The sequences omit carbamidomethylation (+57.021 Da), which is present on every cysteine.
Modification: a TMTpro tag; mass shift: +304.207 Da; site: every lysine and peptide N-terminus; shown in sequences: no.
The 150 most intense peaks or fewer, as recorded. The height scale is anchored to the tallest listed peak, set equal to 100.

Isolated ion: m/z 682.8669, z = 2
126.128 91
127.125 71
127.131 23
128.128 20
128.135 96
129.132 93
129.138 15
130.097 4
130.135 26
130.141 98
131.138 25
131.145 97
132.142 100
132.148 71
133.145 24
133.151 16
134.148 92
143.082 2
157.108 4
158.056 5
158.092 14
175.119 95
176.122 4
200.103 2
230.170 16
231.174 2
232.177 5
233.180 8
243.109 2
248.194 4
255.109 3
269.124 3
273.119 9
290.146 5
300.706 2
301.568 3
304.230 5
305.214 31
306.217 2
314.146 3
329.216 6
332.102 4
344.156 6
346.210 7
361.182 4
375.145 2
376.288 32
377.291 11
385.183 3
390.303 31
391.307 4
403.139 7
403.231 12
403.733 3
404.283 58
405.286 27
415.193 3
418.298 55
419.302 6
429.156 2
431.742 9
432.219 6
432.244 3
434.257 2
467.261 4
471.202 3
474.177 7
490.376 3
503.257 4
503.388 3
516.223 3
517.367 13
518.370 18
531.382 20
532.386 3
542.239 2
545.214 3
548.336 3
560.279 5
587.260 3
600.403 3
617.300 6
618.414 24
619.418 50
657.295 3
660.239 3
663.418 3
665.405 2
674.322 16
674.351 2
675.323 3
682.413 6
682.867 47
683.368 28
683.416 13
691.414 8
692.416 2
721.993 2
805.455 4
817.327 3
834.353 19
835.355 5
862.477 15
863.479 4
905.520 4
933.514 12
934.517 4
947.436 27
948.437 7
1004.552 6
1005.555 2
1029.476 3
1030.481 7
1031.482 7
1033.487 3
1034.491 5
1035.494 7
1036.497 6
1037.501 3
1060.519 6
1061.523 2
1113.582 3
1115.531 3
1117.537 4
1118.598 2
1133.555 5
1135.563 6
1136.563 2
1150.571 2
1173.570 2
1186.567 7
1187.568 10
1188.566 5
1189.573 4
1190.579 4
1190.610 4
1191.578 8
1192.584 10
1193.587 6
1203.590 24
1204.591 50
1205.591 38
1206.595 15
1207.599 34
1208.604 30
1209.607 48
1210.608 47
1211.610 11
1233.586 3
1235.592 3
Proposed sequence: LLCGGGAAADR
Posterior probability: 99%
Other possibilities: n/a
Mods: only the fixed ones
Monoisotopic mass: 1363.7203 Da
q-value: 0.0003
Protein: Aldehyde dehydrogenase, mitochondrial (Aldh2, P11884)
Position in protein: 386-396
Precursor neutral mass: 1363.719 Da
Annotated peaks: {"175.119": "y1", "290.146": "y2", "361.182": "y3", "432.219": "y4", "503.257": "y5", "560.279": "y6", "617.300": "y7", "674.322": "y8", "834.353": "y9", "947.436": "y10", "418.298": "b1", "531.382": "b2", "691.414": "b3", "805.455": "b5", "862.477": "b6", "933.514": "b7", "1004.552": "b8", "1190.610": "b10", "157.108": "y1-H2O", "158.092": "y1-NH3", "273.119": "y2-NH3", "344.156": "y3-NH3", "415.193": "y4-NH3", "657.295": "y8-NH3", "817.327": "y9-NH3", "390.303": "a1", "503.388": "a2", "663.418": "a3", "905.520": "a7", "674.351": "prec-NH3^2", "682.867": "prec^2", "200.103": "internal GAA", "243.109": "internal GGGA", "332.102": "internal CGGG", "305.214": "intact tag", "126.128": "reporter", "127.125": "reporter", "127.131": "reporter", "128.128": "reporter", "128.135": "reporter", "129.132": "reporter", "129.138": "reporter", "130.135": "reporter", "130.141": "reporter", "131.138": "reporter", "131.145": "reporter", "132.142": "reporter", "132.148": "reporter", "133.145": "reporter", "133.151": "reporter", "134.148": "reporter", "176.122": "y1 M+1", "306.217": "intact tag M+1", "391.307": "a1 M+1", "419.302": "b1 M+1", "532.386": "b2 M+1", "675.323": "y8 M+1", "683.368": "prec^2 M+1", "692.416": "b3 M+1", "835.355": "y9 M+1", "863.479": "b6 M+1", "934.517": "b7 M+1", "948.437": "y10 M+1", "1005.555": "b8 M+1"}

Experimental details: Sample origin: Rattus norvegicus. Experimental condition: material: whole brain. Digestion: trypsin. Acquisition: HCD on Orbitrap Fusion.